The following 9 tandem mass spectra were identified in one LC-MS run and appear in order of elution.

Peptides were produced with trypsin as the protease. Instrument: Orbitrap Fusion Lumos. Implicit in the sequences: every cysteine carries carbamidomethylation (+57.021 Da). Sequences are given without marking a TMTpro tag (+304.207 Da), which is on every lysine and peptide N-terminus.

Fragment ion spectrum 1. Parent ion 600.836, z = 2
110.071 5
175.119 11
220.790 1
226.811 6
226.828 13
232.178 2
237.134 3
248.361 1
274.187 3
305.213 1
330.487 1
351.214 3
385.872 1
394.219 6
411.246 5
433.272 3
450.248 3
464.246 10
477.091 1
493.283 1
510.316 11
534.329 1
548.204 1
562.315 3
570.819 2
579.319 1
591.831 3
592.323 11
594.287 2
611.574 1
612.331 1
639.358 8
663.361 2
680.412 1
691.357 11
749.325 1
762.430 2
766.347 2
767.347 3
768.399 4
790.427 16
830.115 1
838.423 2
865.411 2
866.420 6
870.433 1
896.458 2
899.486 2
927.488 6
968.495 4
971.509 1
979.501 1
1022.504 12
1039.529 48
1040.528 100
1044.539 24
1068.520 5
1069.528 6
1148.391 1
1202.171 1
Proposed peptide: QEEVHVR
Confidence: very strong
Could also be: none
PTMs: only the fixed ones | Matched intensity: 32% | Observed mass: 1199.657 Da
Marked peaks: 110.071 = imm(H), 175.119 = y1, 274.187 = y2, 305.213 = cleaved tag, 394.219 = y3-NH3, 411.246 = y3, 433.272 = b1, 464.246 = b5++, 493.283 = y4-NH3, 510.316 = y4, 562.315 = b2, 591.831 = precursor-H2O++, 592.323 = precursor-NH3++, 639.358 = y5, 663.361 = a3, 691.357 = b3, 762.430 = a4, 768.399 = y6, 790.427 = b4, 899.486 = a5, 927.488 = b5

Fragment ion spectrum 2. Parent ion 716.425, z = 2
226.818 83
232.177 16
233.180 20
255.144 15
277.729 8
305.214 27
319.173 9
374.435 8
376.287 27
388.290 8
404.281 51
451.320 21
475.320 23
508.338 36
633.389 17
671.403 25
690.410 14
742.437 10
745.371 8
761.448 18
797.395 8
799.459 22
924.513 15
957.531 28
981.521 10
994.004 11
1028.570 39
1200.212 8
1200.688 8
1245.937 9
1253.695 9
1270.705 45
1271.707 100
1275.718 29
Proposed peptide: VAGTGAYGK
Confidence: very strong
Could also be: none
PTMs: only the fixed ones | Matched intensity: 49% | Observed mass: 1430.835 Da
Marked peaks: 305.214 = cleaved tag, 376.287 = a1, 404.281 = b1, 451.320 = y1, 475.320 = b2, 508.338 = y2, 633.389 = b4, 671.403 = y3, 690.410 = b5, 742.437 = y4, 761.448 = b6, 799.459 = y5, 924.513 = b7, 957.531 = y7, 981.521 = b8, 1028.570 = y8

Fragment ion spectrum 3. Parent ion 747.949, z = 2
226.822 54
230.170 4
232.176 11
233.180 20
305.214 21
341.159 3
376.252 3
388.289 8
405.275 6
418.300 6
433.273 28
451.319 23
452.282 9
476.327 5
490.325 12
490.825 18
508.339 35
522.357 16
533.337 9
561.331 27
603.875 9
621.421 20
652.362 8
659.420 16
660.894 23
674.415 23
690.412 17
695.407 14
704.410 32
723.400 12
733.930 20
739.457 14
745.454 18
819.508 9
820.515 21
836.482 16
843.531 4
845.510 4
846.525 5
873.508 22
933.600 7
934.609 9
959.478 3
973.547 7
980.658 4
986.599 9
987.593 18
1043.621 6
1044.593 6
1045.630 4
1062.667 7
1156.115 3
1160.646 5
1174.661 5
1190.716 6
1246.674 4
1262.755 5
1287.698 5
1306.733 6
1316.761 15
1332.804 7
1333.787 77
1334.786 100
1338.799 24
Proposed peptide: FAEAIHAK
Confidence: strong
Could also be: none
PTMs: only the fixed ones | Matched intensity: 16% | Observed mass: 1493.883 Da
Marked peaks: 305.214 = cleaved tag, 451.319 = y1, 452.282 = b1, 522.357 = y2, 652.362 = b3, 659.420 = y3, 695.407 = a4, 723.400 = b4, 836.482 = b5, 843.531 = y5, 973.547 = b6, 1043.621 = y7
Looks chimeric with: QQLAQLGK [z=2] - 508.339 = y2, 561.331 = b2, 621.421 = y3, 674.415 = b3, 745.454 = b4, 820.515 = y5, 873.508 = b5, 933.600 = y6, 986.599 = b6

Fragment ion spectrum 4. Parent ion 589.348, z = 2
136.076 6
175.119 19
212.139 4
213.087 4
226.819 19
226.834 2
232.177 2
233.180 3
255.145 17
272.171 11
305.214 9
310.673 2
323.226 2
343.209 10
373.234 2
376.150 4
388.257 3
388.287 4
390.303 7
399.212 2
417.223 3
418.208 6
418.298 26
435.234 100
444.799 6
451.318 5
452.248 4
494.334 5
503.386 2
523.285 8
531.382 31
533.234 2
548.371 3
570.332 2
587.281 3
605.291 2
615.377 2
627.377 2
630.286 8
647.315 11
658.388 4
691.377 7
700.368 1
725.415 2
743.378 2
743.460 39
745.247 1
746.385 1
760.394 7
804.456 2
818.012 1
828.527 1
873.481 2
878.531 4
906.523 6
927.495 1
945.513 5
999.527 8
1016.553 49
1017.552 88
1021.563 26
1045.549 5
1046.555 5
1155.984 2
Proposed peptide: LLPDYPR
Confidence: very strong
Could also be: none
PTMs: only the fixed ones | Matched intensity: 51% | Observed mass: 1176.681 Da
Marked peaks: 136.076 = imm(Y), 175.119 = y1, 213.087 = internal PD, 255.145 = y2-NH3, 272.171 = y2, 305.214 = cleaved tag, 376.150 = internal PDY, 390.303 = a1, 417.223 = y3-H2O, 418.208 = y3-NH3, 418.298 = b1, 435.234 = y3, 503.386 = a2, 531.382 = b2, 533.234 = y4-NH3, 630.286 = y5-NH3, 647.315 = y5, 743.378 = y6-NH3, 743.460 = b4, 760.394 = y6, 878.531 = a5, 906.523 = b5

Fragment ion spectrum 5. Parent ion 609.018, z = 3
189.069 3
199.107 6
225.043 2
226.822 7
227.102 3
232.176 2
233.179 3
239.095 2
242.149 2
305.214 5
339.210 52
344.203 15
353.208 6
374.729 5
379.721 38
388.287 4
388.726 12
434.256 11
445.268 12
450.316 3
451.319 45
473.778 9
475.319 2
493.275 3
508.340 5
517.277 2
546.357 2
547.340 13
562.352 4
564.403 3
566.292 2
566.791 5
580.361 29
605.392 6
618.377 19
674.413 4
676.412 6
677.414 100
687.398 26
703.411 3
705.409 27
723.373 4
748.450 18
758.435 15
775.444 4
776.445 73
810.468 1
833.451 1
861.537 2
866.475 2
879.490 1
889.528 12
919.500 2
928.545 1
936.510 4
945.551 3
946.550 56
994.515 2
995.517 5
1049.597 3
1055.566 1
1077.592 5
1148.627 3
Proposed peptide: ELASALGMAPEK
Confidence: very strong
Could also be: none
PTMs: only the fixed ones | Matched intensity: 75% | Observed mass: 1824.032 Da
Marked peaks: 189.069 = internal GM, 199.107 = internal PE-CO, 227.102 = internal PE, 242.149 = internal ALG, 305.214 = cleaved tag, 339.210 = y3++, 374.729 = y4++, 434.256 = b1, 451.319 = y1, 547.340 = b2, 562.352 = y2-H2O, 580.361 = y2, 618.377 = b3, 677.414 = y3, 687.398 = b4-H2O, 705.409 = b4, 748.450 = y4, 758.435 = b5-H2O, 776.445 = b5, 861.537 = a6, 879.490 = y5, 889.528 = b6, 928.545 = b7-H2O, 936.510 = y6, 946.550 = b7, 1049.597 = y7, 1077.592 = b8, 1148.627 = b9
Looks chimeric with: AVAAGMNPMDLK [z=3] - 475.319 = b2, 546.357 = b3, 564.403 = y2, 674.413 = b5, 810.468 = y4, 919.500 = b7

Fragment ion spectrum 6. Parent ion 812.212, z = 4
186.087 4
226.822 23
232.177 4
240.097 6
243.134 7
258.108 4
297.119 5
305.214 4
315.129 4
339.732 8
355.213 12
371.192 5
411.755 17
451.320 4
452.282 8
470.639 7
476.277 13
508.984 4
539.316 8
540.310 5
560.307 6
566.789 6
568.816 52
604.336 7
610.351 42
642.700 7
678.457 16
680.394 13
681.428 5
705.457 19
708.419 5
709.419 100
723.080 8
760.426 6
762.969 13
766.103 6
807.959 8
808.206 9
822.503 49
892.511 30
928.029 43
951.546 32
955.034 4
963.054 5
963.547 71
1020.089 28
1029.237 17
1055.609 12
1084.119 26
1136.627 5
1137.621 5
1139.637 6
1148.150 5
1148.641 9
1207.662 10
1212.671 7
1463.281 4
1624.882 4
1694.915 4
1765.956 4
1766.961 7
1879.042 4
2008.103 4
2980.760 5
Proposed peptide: FSAVLEQGAIAAGSDDKAIDKAR
Confidence: very strong
Could also be: none
PTMs: only the fixed ones | Matched intensity: 76% | Observed mass: 3244.819 Da
Marked peaks: 186.087 = internal QG, 226.822 = y3+++, 240.097 = internal EQ-H2O, 243.134 = internal LE, 258.108 = internal EQ, 297.119 = internal EQG-H2O, 305.214 = cleaved tag, 315.129 = internal EQG, 339.732 = y3++, 371.192 = internal LEQ, 452.282 = b1, 470.639 = y7+++, 508.984 = y8+++, 539.316 = b2, 610.351 = b3, 642.700 = y13+++, 678.457 = y3, 680.394 = y14+++, 681.428 = a4, 705.457 = y7++, 709.419 = b4, 723.080 = y16+++, 762.969 = y8++, 807.959 = precursor-NH3++++, 808.206 = precursor-NH3++++ M+1, 822.503 = b5, 892.511 = y11++, 928.029 = y12++, 951.546 = b6, 955.034 = y13-NH3++, 963.547 = y13++, 1020.089 = y14++, 1055.609 = y15++, 1084.119 = y16++, 1136.627 = b8, 1137.621 = b8 M+1, 1139.637 = y17-NH3++, 1148.150 = y17++, 1207.662 = b9, 1212.671 = y18++

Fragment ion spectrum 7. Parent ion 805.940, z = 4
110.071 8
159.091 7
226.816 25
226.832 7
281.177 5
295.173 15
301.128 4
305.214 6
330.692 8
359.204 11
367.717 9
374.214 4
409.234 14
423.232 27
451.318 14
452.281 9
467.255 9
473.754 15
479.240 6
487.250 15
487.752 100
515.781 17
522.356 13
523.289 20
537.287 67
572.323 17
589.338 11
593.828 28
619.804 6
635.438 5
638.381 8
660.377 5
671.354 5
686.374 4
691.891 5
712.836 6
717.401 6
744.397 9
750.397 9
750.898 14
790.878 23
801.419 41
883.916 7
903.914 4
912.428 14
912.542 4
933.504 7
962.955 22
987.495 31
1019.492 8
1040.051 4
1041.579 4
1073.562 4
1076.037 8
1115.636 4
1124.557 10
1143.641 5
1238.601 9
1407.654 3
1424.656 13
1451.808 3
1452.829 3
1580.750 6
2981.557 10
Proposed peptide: RGASAGEPIPMAGIPYHAVENYLAK
Confidence: strong
Could also be: none
PTMs: only the fixed ones | Matched intensity: 17% | Observed mass: 3219.731 Da
Marked peaks: 110.071 = imm(H), 305.214 = cleaved tag, 451.318 = y1, 467.255 = b7++, 515.781 = b8++, 522.356 = y2, 572.323 = b9++, 635.438 = y3, 686.374 = b11++, 750.397 = b13++, 750.898 = b13++ M+1, 912.542 = y5, 933.504 = b7, 1041.579 = y6, 1143.641 = b9
Looks chimeric with: FHAGQEVLLTGWGVGENHWGGLAEQAR [z=4] - 374.214 = y3, 589.338 = b2, 660.377 = b3, 717.401 = b4, 744.397 = y7, 801.419 = y8, 987.495 = y9, 1073.562 = b7, 1124.557 = y10, 1238.601 = y11, 1424.656 = y13, 1580.750 = y15

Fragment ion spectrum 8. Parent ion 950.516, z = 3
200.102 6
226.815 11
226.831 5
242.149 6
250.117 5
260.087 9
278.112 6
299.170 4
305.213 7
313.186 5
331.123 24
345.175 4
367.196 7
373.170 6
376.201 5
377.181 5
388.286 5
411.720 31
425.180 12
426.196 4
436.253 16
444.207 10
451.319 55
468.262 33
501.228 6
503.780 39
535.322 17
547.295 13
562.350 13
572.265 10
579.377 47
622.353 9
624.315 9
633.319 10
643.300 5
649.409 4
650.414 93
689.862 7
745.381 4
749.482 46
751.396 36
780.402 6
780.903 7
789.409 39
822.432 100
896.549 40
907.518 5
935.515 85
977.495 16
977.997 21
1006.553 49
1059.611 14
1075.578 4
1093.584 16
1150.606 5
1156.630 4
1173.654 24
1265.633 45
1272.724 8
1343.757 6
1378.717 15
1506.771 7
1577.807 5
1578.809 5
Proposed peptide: MVSEAIASGDIQAVNYFVAQK
Confidence: very strong
Could also be: none
PTMs: only the fixed ones | Matched intensity: 74% | Observed mass: 2848.526 Da
Marked peaks: 200.102 = internal QA, 242.149 = internal IQ, 250.117 = internal NY-CO, 260.087 = internal SGD, 278.112 = internal NY, 299.170 = internal QAV, 305.213 = cleaved tag, 313.186 = internal IQA, 331.123 = internal ASGD, 373.170 = internal SGDI, 377.181 = internal VNY, 425.180 = internal NYF, 436.253 = b1, 451.319 = y1, 535.322 = b2, 562.350 = y2-NH3, 579.377 = y2, 622.353 = b3, 650.414 = y3, 749.482 = y4, 751.396 = b4, 822.432 = b5, 896.549 = y5, 907.518 = a6, 935.515 = b6, 1006.553 = b7, 1059.611 = y6, 1075.578 = b8-H2O, 1093.584 = b8, 1150.606 = b9, 1156.630 = y7-NH3, 1173.654 = y7, 1265.633 = b10, 1272.724 = y8, 1343.757 = y9, 1378.717 = b11, 1506.771 = b12, 1577.807 = b13, 1578.809 = b13 M+1

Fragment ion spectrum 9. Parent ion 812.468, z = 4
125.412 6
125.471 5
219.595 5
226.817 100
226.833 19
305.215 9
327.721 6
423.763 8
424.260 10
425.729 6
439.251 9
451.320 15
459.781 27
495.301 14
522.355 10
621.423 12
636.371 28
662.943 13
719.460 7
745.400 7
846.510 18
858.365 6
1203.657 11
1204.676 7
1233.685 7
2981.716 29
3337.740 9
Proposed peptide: M(ox)IAPILDEIADEYQGKLTVAK
Confidence: strong
Could also be: none
PTMs: oxidation on M1 | Matched intensity: 33% | Observed mass: 3245.843 Da
Marked peaks: 305.215 = cleaved tag, 424.260 = a1, 439.251 = internal PILD, 451.320 = y1, 522.355 = y2, 621.423 = y3, 636.371 = b3, 662.943 = y7++, 846.510 = b5, 1203.657 = b8